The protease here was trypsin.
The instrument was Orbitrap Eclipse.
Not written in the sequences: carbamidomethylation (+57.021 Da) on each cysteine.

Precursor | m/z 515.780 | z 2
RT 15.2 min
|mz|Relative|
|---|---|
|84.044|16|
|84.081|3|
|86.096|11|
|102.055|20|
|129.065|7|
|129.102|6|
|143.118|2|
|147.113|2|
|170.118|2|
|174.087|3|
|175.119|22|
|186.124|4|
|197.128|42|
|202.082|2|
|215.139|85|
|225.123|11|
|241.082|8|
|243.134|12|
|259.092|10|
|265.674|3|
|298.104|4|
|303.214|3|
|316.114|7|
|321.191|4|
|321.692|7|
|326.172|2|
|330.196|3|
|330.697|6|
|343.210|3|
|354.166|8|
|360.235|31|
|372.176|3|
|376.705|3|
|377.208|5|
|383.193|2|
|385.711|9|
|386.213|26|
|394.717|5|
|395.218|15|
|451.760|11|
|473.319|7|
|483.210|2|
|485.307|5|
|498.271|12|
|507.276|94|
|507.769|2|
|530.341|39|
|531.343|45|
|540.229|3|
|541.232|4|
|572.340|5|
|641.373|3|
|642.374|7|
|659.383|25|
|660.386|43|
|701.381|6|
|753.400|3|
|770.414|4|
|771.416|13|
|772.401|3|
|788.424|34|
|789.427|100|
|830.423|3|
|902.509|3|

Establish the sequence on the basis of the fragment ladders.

Precursor m/z = 515.780, charge = 2+, neutral mass = 1029.545 Da.

With water plus a proton (19.018) as the starting point, the y ladder from the C-terminus reads:
y1 175.119: +156.101 = R
y2 303.214: +128.095 = K
y3 360.235: +57.021 = G
y4 473.319: +113.084 = L/I
y5 530.341: +57.022 = G
y6 659.383: +129.042 = E
y7 788.424: +129.041 = E
MH+ minus the last y ion: 242.13 = a gap that could be E + L/I, or K + N

For the b series, read from the N-terminus and start from a proton (1.007):
b2 243.134: +242.127 = a gap that could be E + L/I, or K + N
b3 372.176: +129.042 = E

That gives <242.127>EEGLGKR; these steps do not settle the rest. L is written for L/I.

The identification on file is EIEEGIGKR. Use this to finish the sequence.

Gap 242.127 -> EI (242.127)
Peptide mass: 1029.545 Da (calculated).

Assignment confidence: 99%
Annotated peaks: immonium E-H2O (84.044), immonium K-NH3 (84.081), immonium L/I (86.096), a1+ (102.055), y1+ (175.119), int GK (186.124), a2+ (215.139), b2-H2O+ (225.123), int EE-H2O (241.082), b2+ (243.134), int EE (259.092), y5++ (265.674), int EEG-H2O (298.104), y2+ (303.214), int EEG (316.114), y6-H2O++ (321.191), y6++ (330.196), y3-NH3+ (343.210), b3-H2O+ (354.166), y3+ (360.235), b3+ (372.176), y7-H2O++ (385.711), y7++ (394.717), y4+ (473.319), b4-H2O+ (483.210), y5+ (530.341), b5-H2O+ (540.229), y6-H2O+ (641.373), y6+ (659.383), y7-H2O+ (770.414), y7+ (788.424)
Likely co-fragmented peptide: NSEESPLQK (2+, m/z 516.25): y1+ (147.113), b2+ (202.082), y4+ (485.307), y5+ (572.340), y6+ (701.381), y7+ (830.423)